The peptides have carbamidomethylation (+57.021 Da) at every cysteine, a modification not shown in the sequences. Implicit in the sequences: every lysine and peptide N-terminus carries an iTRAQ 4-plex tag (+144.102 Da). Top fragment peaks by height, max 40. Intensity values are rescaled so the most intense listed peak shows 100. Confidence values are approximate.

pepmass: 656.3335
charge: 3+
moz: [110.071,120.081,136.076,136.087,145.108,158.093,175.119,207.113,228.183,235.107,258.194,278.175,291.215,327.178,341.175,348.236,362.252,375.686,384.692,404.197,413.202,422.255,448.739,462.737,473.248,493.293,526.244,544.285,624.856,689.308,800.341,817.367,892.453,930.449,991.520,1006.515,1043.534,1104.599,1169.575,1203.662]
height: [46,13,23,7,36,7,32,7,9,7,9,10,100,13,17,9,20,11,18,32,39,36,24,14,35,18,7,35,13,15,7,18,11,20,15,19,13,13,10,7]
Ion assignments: {"y1": 175.119, "y4": 526.244, "y5": 689.308, "y6": 817.367, "y7": 930.449, "y8": 1043.534, "b3": 473.248, "b4": 544.285, "b5^2": 341.175, "b6^2": 384.692, "b7^2": 413.202, "b8^2": 462.737, "y1-NH3": 158.093, "y6-NH3": 800.341, "b6-H2O^2": 375.686, "b7-H2O^2": 404.197, "Imm-H": 110.071, "Imm-Y": 136.076, "cleaved tag": 145.108}
Top candidate: NVDAHSGVLLQYYGMR, 99%
PTMs: only the fixed ones | Formula: C84[13C]3H135N24[15N]O25S | Calculated monoisotopic mass: 1965.9853 Da | Mass error: -3.3 ppm | Explained intensity: 53% | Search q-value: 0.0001 | Source protein: Citrate synthase (Csl, Q80X68) | Protein's organism: Mus musculus

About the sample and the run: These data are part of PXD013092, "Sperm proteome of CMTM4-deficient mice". Species of origin: Mus musculus. Enzyme used for proteolysis: trypsin. Recorded on Q Exactive.